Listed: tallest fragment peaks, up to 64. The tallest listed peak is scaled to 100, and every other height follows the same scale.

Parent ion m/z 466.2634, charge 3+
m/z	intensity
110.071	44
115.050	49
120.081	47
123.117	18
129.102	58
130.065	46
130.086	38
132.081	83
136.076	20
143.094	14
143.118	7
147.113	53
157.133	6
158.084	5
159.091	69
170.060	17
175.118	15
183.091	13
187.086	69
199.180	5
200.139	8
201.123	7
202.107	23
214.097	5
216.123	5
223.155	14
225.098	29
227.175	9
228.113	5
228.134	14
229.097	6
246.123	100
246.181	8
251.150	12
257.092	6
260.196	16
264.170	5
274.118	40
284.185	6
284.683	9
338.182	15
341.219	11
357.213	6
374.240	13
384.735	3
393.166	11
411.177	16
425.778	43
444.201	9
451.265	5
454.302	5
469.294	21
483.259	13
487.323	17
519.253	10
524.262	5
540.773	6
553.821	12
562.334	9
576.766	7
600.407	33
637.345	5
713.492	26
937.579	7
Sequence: SWWSHILLNIK
Probability: 50%
Other contenders: SWWSHLLLNLK (prob. 50%)
The I/L forms fit the peaks equally well.
Precursor neutral mass: 1395.768 Da
Labelled peaks, assuming the first:
246.123: a2
159.091: Imm-W
129.102: y1-H2O
147.113: y1
110.071: Imm-H
425.778: y7²⁺
274.118: b2
130.086: y1-NH3
600.407: y5
225.098: int(SH)
713.492: y6
469.294: y8²⁺
487.323: y4
411.177: int(WSH)
260.196: y2
338.182: int(SHI)
228.134: int(LN)
223.155: int(HI-CO)
374.240: y3
251.150: int(HI)
553.821: y9-NH3²⁺
341.219: int(LLN)
393.166: int(WSH-H2O)
562.334: y9²⁺
227.175: int(IL)
200.139: int(LN-CO)
937.579: y8
357.213: y3-NH3
199.180: int(IL-CO)
454.302: int(ILLN)
524.262: int(WSHI)
451.265: int(SHIL)

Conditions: Protease: trypsin. Measured on Q Exactive (HCD).